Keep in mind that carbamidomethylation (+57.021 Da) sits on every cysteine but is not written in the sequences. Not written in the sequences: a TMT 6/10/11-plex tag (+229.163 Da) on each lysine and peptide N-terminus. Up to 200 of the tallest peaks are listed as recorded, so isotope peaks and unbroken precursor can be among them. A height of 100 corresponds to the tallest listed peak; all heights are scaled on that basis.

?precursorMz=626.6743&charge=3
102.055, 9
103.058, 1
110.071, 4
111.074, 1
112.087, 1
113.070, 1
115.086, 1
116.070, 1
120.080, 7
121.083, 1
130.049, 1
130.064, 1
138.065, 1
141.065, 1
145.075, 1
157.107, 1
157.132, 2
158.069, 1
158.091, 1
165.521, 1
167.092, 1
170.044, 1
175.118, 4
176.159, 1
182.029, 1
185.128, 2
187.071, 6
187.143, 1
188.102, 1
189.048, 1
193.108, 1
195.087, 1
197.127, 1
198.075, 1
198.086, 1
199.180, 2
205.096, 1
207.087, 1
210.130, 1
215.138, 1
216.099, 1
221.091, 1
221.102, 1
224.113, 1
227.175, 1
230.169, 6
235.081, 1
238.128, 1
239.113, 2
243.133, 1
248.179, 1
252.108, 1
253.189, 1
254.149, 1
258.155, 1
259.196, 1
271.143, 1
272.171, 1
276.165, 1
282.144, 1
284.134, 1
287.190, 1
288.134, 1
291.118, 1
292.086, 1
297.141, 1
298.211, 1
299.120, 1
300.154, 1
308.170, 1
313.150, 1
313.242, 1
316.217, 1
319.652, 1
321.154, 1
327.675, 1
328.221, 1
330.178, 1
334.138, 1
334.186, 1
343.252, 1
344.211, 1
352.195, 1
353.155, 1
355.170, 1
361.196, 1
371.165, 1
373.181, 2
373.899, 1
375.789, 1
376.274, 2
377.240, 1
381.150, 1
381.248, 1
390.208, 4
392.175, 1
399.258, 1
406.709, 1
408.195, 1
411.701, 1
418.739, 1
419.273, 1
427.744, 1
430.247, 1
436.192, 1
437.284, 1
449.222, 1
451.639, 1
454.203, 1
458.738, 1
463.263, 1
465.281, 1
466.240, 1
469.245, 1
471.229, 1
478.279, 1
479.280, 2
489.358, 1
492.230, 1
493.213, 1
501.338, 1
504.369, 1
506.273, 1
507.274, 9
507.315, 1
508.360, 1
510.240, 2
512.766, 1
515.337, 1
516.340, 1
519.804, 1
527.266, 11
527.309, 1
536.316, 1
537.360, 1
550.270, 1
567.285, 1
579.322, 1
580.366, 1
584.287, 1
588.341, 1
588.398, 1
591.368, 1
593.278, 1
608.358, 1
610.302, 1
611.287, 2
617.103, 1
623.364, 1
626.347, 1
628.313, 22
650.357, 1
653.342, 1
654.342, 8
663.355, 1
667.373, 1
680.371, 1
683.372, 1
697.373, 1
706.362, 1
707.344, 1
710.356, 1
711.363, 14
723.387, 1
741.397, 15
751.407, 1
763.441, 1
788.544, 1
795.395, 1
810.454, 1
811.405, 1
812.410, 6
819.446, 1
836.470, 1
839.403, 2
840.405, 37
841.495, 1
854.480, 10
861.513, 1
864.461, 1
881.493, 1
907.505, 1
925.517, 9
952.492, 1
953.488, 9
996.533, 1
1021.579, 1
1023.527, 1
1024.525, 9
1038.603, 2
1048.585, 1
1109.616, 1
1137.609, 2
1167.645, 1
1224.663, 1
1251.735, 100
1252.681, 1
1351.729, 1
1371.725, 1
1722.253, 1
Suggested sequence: GGYFGELALITHNTR
Confidence: very strong, 99%
Modified residues: only the fixed ones
Molecular formula: C82[13C]4H133N22[15N]O24
Calculated mass: 1876.9998 Da
Precursor mass error: +0.7 ppm
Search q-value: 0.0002
Protein match: cAMP-dependent protein kinase type II regulatory subunit (NEMVEDRAFT_v1g169332, A7SDH8)
Taxon: Nematostella vectensis
Annotated peaks: Imm-E = 102.055; Imm-E M+1 = 103.058; Imm-H = 110.071; Imm-H M+1 = 111.074; Imm-R-17 = 112.087; Imm-F = 120.080; Imm-F M+1 = 121.083; y1-18 = 157.107; LA-28 internal = 157.132; y1-17 = 158.091; y1 = 175.118; LA internal = 185.128; GE internal = 187.071; IT-28 internal = 187.143; NT-28 internal = 188.102; IT-18 internal = 197.127; NT-18 internal = 198.086; LI-28 internal = 199.180; FG internal = 205.096; IT internal = 215.138; NT internal = 216.099; GY internal = 221.091; TH-18 internal = 221.102; HN-28 internal = 224.113; LI internal = 227.175; tag ion = 230.169; TH internal = 239.113; EL internal = 243.133; HN internal = 252.108; y2-18 = 258.155; a1 = 259.196; y2 = 276.165; GEL-18 internal = 282.144; b1 = 287.190; LAL internal = 298.211; GEL internal = 300.154; a2 = 316.217; LIT internal = 328.221; FGE internal = 334.138; ITH-18 internal = 334.186; b2 = 344.211; ITH internal = 352.195; THN internal = 353.155; y3-17 = 373.181; y3 = 390.208; ALIT internal = 399.258; y7-18^2+ = 418.739; y7^2+ = 427.744; THNT internal = 454.203; y8^2+ = 463.263; LITH internal = 465.281; ITHN internal = 466.240; a3 = 479.280; b3 = 507.274; y4-17 = 510.240; y9^2+ = 519.804; y4 = 527.266; y5-18 = 610.302; y5-17 = 611.287; a4 = 626.347; y5 = 628.313; b4 = 654.342; a5 = 683.372; b5 = 711.363; y6-18 = 723.387; y6 = 741.397; a6 = 812.410; y7-18 = 836.470; b6 = 840.405; y7 = 854.480; y8-18 = 907.505; y8 = 925.517; b7 = 953.488; a8 = 996.533; y9-17 = 1021.579; b8 = 1024.525; y9 = 1038.603; a9 = 1109.616; b9 = 1137.609; y10 = 1167.645; y11 = 1224.663; b11 = 1351.729; y12 = 1371.725

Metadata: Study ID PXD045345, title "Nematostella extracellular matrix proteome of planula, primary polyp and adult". The sample was prepared from Nematostella vectensis. The sample: material: decellularized mesoglea (extracellular matrix). Proteins were proteolysed with trypsin. The instrument used was Q Exactive.